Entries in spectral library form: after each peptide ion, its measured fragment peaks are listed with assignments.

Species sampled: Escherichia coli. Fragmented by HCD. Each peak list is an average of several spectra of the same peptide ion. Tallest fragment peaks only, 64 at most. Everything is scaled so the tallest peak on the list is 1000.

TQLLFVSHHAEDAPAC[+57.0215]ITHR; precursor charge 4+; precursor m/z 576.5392
101.072 (I=73) [imm. Q]
110.072 (I=270) [imm. H]
119.082 (I=570)
120.081 (I=360) [imm. F]
129.103 (I=183)
133.043 (I=158) [imm. C(cam)]
136.076 (I=264)
141.103 (I=86)
175.119 (I=388) [y1]
186.088 (I=74)
195.077 (I=266)
199.181 (I=542) [internal LL-28]
200.140 (I=117)
207.077 (I=86)
212.103 (I=92) [b2-18]
219.150 (I=138)
222.087 (I=102)
227.176 (I=308) [internal LL]
228.135 (I=82)
230.114 (I=1000) [b2]
233.165 (I=131) [internal LF-28]
261.160 (I=91) [internal LF]
292.130 (I=79)
303.178 (I=157)
312.178 (I=111) [y2]
343.198 (I=238) [b3]
343.674 (I=94) [y5(2+)]
355.071 (I=152)
413.227 (I=421) [y3]
427.720 (I=406) [y7(2+)]
462.204 (I=77)
463.238 (I=90) [y8(2+)]
489.279 (I=84)
490.282 (I=107)
518.747 (I=75)
526.311 (I=294) [y4]
582.272 (I=82)
588.347 (I=133)
589.351 (I=195)
615.348 (I=143)
677.265 (I=71)
686.342 (I=439) [y5]
687.412 (I=73)
688.418 (I=157)
689.322 (I=156) [y12(2+)]
702.366 (I=99)
725.359 (I=115) [b13(2+)]
738.361 (I=68)
757.379 (I=311) [y6]
801.367 (I=114) [y14(2+)]
817.481 (I=89)
839.411 (I=125)
847.371 (I=75)
850.901 (I=145) [y15(2+)]
854.432 (I=490) [y7]
923.403 (I=122)
924.435 (I=262) [y16(2+)]
925.463 (I=207) [y8]
994.440 (I=133)
1040.496 (I=91) [y9]
1107.524 (I=77)
1169.538 (I=92) [y10]
1240.576 (I=136) [y11]
1377.635 (I=76) [y12]
ID confidence: firm

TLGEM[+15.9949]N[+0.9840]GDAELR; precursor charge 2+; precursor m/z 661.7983
101.071 (I=147)
102.054 (I=100) [imm. E]
110.071 (I=273)
112.087 (I=131) [imm. R-17]
120.081 (I=632)
129.103 (I=174)
130.086 (I=105)
136.076 (I=79)
143.118 (I=128)
147.113 (I=160)
158.092 (I=158) [y1-17]
159.076 (I=140)
166.053 (I=321)
169.133 (I=79)
171.113 (I=283)
173.129 (I=101)
175.119 (I=1000) [y1]
176.107 (I=201)
187.144 (I=983) [a2]
201.123 (I=82)
213.087 (I=84)
215.140 (I=187) [b2]
221.129 (I=158)
226.119 (I=74)
237.091 (I=77)
244.093 (I=94) [internal GDA]
261.091 (I=283)
270.108 (I=92)
270.182 (I=224)
271.178 (I=168) [y2-17]
272.162 (I=93) [b3]
288.204 (I=232) [y2]
294.113 (I=143)
374.174 (I=84)
387.271 (I=73)
393.183 (I=146)
398.239 (I=82)
401.287 (I=88)
431.654 (I=119)
485.273 (I=158)
488.285 (I=205) [y4]
524.247 (I=96)
547.264 (I=97)
586.257 (I=76)
592.264 (I=162)
599.243 (I=149)
600.778 (I=81)
601.272 (I=97)
606.780 (I=108)
607.269 (I=80)
609.781 (I=475)
615.782 (I=184)
620.252 (I=76)
620.753 (I=124)
624.787 (I=374)
629.263 (I=214)
644.311 (I=73)
729.353 (I=74)
734.296 (I=93)
775.360 (I=366) [y7]
858.388 (I=164) [y8-64]
934.450 (I=107)
1044.463 (I=275) [y10-64]
1108.467 (I=84) [y10]
ID confidence: firm

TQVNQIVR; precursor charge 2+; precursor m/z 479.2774
69.931 (I=27)
70.066 (I=47)
72.081 (I=215) [imm. V]
74.061 (I=37) [a1]
80.938 (I=33)
84.045 (I=57) [imm. Q-17]
84.081 (I=47)
86.097 (I=285) [imm. L/I]
87.056 (I=26) [imm. N]
88.040 (I=31)
101.071 (I=1000) [imm. Q]
102.055 (I=21)
110.072 (I=21)
120.081 (I=34)
129.102 (I=84)
130.086 (I=18)
132.077 (I=36)
136.076 (I=129)
139.087 (I=23)
147.113 (I=33)
155.118 (I=18)
157.097 (I=279)
167.081 (I=51)
173.128 (I=73)
175.119 (I=213) [y1]
183.113 (I=53)
184.108 (I=101)
185.092 (I=374)
185.128 (I=18)
200.139 (I=73) [internal QV-28]
201.087 (I=28)
201.124 (I=28)
202.118 (I=135) [a2]
207.113 (I=88)
212.103 (I=311) [b2-18]
213.087 (I=25) [b2-17]
226.082 (I=22)
228.134 (I=30) [internal QV]
230.113 (I=185) [b2]
235.108 (I=68)
238.155 (I=29)
243.109 (I=61) [internal NQ]
266.150 (I=39)
274.187 (I=74) [y2]
311.171 (I=88) [b3-18]
348.189 (I=36)
356.193 (I=30) [internal NQI]
387.271 (I=73) [y3]
439.248 (I=19)
447.761 (I=142)
498.303 (I=19) [y4-17]
515.331 (I=101) [y4]
612.346 (I=60) [y5-17]
623.315 (I=49)
629.373 (I=551) [y5]
640.341 (I=40)
711.414 (I=37) [y6-17]
722.382 (I=49)
728.441 (I=682) [y6]
730.406 (I=35)
739.407 (I=18)
811.477 (I=21)
829.489 (I=257)
839.473 (I=135) [y7-17]
ID confidence: firm